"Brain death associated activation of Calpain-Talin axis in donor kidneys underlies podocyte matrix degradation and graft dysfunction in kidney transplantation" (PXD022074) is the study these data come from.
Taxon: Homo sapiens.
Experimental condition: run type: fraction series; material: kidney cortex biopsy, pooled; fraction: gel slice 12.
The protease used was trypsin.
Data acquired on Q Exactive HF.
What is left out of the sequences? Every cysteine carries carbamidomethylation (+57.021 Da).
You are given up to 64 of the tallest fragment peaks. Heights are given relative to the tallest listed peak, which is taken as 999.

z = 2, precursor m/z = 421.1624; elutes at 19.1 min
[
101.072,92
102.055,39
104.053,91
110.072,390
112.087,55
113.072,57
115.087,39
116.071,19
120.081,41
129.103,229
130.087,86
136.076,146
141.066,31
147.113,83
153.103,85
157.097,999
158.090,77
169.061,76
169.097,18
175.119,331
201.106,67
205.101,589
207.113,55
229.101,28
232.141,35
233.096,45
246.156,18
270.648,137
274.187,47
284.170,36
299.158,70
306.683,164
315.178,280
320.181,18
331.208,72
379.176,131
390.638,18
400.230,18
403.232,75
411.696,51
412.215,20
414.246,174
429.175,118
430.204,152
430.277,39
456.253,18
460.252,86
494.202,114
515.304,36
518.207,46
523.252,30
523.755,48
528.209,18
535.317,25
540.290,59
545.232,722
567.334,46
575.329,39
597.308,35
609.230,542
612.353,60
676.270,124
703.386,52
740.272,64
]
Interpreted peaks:
mz,ion
104.05,immonium M
112.09,immonium R-NH3
158.09,y1-NH3
175.12,y1
205.10,a2
232.14,y2
233.10,b2
315.18,y3-CH4SO
379.18,y3
430.20,y4-CH4SO
494.20,y4
545.23,y5-CH4SO
609.23,y5
676.27,y6-CH4SO
740.27,y6
Candidate: TMDDM[+15.9949]GR
How sure: almost certain
PTMs: oxidation on M5 | Elemental formula: C30H52N10O14S2 | Error: -0.4 ppm | Matched intensity: 44% | Taxon: Homo sapiens | Order not shown by the fragments: none